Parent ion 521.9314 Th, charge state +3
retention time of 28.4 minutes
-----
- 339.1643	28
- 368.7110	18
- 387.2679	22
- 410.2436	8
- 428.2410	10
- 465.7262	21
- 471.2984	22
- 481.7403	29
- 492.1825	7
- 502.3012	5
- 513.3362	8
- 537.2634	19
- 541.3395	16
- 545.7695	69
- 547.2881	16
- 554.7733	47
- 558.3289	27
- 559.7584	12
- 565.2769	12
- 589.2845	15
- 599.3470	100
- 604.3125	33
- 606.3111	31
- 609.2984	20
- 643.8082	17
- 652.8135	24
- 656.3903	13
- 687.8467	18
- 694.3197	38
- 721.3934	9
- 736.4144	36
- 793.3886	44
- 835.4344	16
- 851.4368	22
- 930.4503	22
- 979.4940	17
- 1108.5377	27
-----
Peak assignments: 387.2679 y3+ +VLR; 502.3012 y4+ +D; 599.3470 y5+ +P; 736.4144 y6+ +H; 368.7110 y6++; 851.4368 y7+ +D; 979.4940 y8+ +Q; 1108.5377 y9+ +E; 554.7733 y9++; 604.3125 y10++ +V; 481.7403 y8-NH3++; 545.7695 y9-H2O++; 652.8135 y11-NH3++; 339.1643 b3-H2O+
Best match: ELNVEQDHPDVLR
Est. probability: 99%
Mods: none
Molecular formula: C66H106N20O24
Monoisotopic mass: 1562.7689 Da
Precursor mass error: +2.2 ppm
Intensity explained: 53%
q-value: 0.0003
Neutral mass: 1562.772 Da
Order not fixed by the main ion series: E1-N3, V11-R13

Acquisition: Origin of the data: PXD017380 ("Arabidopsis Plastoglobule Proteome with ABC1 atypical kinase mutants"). The sample originates from Arabidopsis thaliana. Sample conditions: strain: Col-0; time: 2.5 weeks growth; medium: soil, 16 hour photoperiod. Proteins were proteolysed with trypsin. Source instrument: Q Exactive.